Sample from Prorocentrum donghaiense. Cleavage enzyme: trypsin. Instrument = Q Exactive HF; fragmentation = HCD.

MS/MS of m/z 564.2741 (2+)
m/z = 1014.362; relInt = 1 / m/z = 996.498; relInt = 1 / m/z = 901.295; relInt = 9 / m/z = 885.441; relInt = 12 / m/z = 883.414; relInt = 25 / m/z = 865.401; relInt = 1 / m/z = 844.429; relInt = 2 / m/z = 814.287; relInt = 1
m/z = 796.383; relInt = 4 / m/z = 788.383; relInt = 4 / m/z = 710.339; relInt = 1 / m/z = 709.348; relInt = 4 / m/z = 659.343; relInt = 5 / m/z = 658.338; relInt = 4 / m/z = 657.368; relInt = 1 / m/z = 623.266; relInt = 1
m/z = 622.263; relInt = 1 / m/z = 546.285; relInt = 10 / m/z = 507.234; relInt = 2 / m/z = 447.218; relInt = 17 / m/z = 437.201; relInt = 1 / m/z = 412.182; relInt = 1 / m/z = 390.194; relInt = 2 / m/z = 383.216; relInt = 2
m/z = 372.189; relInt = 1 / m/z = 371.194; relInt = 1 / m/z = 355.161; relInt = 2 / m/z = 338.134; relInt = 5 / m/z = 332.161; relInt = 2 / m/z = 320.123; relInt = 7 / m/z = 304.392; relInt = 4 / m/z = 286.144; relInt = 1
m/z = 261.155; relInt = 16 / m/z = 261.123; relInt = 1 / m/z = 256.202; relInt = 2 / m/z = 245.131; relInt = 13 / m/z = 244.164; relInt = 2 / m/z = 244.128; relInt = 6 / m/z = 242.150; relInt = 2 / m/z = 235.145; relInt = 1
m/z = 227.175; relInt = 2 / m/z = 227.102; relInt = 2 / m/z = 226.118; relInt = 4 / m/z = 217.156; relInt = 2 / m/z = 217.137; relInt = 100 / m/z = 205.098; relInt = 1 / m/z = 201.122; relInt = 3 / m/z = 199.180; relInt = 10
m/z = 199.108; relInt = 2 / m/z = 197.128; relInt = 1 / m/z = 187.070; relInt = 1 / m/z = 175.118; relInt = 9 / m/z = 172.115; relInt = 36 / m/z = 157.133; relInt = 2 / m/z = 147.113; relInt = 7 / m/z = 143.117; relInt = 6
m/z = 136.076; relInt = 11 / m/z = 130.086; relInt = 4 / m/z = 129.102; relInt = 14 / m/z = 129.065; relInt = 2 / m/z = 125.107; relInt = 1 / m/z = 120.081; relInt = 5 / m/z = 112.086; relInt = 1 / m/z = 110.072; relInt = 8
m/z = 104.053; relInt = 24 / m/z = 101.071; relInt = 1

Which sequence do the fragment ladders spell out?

Precursor: m/z 564.2741; charge: 2+; neutral mass: 1126.534 Da.

y ladder, starting at 19.018 for water plus a proton, read from the C-terminus:
y1 147.113: +128.095 = K
y2 261.155: +114.042 = N
y3 390.194: +129.039 = E
y4 447.218: +57.024 = G
y5 546.285: +99.067 = V
y6 709.348: +163.063 = Y
y7 796.383: +87.035 = S
y8 883.414: +87.031 = S
y9 996.498: +113.084 = L/I
The whole peptide (MH+) lies 131.04 above the last y ion, matching M

b series, read from the N-terminus, beginning at a proton (1.007):
b2 245.131: +244.124 = possibly F + P, or L/I + M (order not shown)
b3 332.161: +87.030 = S

The matched peptide reads MISSYVGENK and has a calculated mass of 1126.533 Da. Caveat: nothing in these steps tells L from I.

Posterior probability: 99%
Peak identities:
a2	217.137
y8	883.414
M immonium	104.053
y4	447.218
y2	261.155
y1-H2O	129.102
b2	245.131
Y immonium	136.076
y5	546.285
y1	147.113
int. SSY-H2O	320.123
y2-NH3	244.128
int. SSY	338.134
y6	709.348
y1-NH3	130.086
y7	796.383
int. IS	201.122
b3	332.161
y3	390.194
y3-H2O	372.189
y9	996.498
int. SSYV	437.201
y8-H2O	865.401
int. GE	187.070